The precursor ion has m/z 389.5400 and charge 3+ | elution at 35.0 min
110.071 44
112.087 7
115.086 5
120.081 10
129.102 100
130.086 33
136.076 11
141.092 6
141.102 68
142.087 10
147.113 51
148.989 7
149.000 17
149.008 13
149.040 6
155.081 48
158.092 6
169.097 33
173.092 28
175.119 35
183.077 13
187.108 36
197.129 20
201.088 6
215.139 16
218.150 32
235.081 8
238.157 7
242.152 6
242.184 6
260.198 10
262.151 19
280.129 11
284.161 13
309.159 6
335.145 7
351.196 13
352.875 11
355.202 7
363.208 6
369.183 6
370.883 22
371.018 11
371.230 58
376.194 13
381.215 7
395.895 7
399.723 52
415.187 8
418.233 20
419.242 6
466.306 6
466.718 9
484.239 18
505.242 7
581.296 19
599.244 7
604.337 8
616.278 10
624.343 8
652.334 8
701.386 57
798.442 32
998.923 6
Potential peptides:
- EAPAPPK[+58.0055]AEAK (prob. 75%)
Precursor neutral mass: 1165.598 Da
Annotated peaks:
129.102  y1-18
130.086  y1-17
147.113  y1
173.092  a2
183.077  b2-18
201.088  b2
218.150  y2
280.129  b3-18
351.196  y6(2+)
369.183  b4
381.215  int. PPK[+58.0055]
399.723  y7(2+)
418.233  y4
466.718  b9-17(2+)
484.239  int. PK[+58.0055]AE
581.296  int. PPK[+58.0055]AE
604.337  y5
652.334  int. PPK[+58.0055]AEA
701.386  y6
798.442  y7

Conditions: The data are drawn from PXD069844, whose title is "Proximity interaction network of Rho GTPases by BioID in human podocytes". organism=Homo sapiens. Doxycycline-induced BirA-Rho GTPase, 50 uM biotin 16 h, RIPA lysis, streptavidin pulldown, gel stacking band, trypsin digestion, nanoLC 3 h gradient, Orbitrap Fusion HCD, Mascot search. The sample: material: immortalized podocytes, streptavidin pulldown. The protease used was trypsin. Data were collected on Orbitrap Fusion.